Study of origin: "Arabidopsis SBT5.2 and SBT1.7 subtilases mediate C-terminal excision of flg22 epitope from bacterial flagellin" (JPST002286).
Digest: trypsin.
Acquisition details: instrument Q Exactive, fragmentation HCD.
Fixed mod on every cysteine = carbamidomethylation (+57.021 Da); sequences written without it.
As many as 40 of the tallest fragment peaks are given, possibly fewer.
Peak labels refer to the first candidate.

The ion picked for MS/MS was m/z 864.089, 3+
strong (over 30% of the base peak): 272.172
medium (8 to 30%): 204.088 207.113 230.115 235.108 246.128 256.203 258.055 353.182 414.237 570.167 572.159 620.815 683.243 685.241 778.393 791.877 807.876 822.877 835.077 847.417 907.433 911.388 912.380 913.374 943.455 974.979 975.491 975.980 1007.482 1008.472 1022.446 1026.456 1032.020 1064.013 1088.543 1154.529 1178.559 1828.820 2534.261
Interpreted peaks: 620.815 [y10²⁺]; 822.877 [y13²⁺ +QEM[+15.9949]]; 943.455 [y15²⁺ +QL]; 1007.482 [y16²⁺ +Q]; 1064.013 [y17²⁺ +L]; 1178.559 [y19²⁺ +TQ]; 235.108 [b2 +YA]; 1032.020 [y17-CH4SO²⁺]; 207.113 [a2]
Assignment: YATQLQQLQEM[+15.9949]GFYDRAENIR
Confidence: highly likely
Mods: oxidation on M11
Matched intensity: 21%
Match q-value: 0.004
Order taken from the database: Y1-A2, T3-Q4, Q7-L8, Q9-M11, G12-R21